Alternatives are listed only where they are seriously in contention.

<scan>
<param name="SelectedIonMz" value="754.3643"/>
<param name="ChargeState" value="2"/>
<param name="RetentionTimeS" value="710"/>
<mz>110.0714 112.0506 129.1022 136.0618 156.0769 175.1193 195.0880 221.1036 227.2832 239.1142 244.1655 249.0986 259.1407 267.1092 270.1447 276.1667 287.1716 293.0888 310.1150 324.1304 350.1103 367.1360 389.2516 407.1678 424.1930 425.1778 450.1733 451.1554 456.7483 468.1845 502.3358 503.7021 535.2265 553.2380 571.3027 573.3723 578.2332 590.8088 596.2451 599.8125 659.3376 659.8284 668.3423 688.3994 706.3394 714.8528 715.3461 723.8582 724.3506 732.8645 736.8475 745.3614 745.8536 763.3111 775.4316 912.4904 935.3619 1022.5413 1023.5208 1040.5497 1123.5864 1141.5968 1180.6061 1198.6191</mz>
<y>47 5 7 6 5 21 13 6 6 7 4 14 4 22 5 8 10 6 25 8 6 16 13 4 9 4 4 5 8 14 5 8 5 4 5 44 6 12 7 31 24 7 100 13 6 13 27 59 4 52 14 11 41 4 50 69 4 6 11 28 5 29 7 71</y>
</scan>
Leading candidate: [Carbamyl]-EHGTQHSDAILTR (0.90)
PTMs: carbamylation on the N-terminus; Molecular formula: C61H98N22O23; Monoisotopic mass: 1506.7175 Da; Cleavages seen: 12 of 12; Residues whose order the peaks leave open: none
Ion assignments: 175.1193 (y1+), 276.1667 (y2+), 389.2516 (y3+), 502.3358 (y4+), 573.3723 (y5+), 688.3994 (y6+), 775.4316 (y7+), 912.4904 (y8+), 456.7483 (y8++), 1040.5497 (y9+), 1141.5968 (y10+), 571.3027 (y10++), 1198.6191 (y11+), 599.8125 (y11++), 668.3423 (y12++), 310.1150 (b2+), 367.1360 (b3+), 468.1845 (b4+), 596.2451 (b5+), 935.3619 (b8+), 503.7021 (b9++), 259.1407 (y2-NH3+), 1022.5413 (y9-H2O+), 1023.5208 (y9-NH3+), 1123.5864 (y10-H2O+), 1180.6061 (y11-H2O+), 590.8088 (y11-H2O++), 659.3376 (y12-H2O++), 659.8284 (y12-NH3++), 450.1733 (b4-H2O+), 578.2332 (b5-H2O+), 745.3614 (prec-H2O++), 745.8536 (prec-NH3++), 195.0880 (internal HG), 424.1930 (internal HGTQ), 110.0714 (immonium H)

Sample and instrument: For digestion, trypsin was used. Note that fragmentation was by HCD.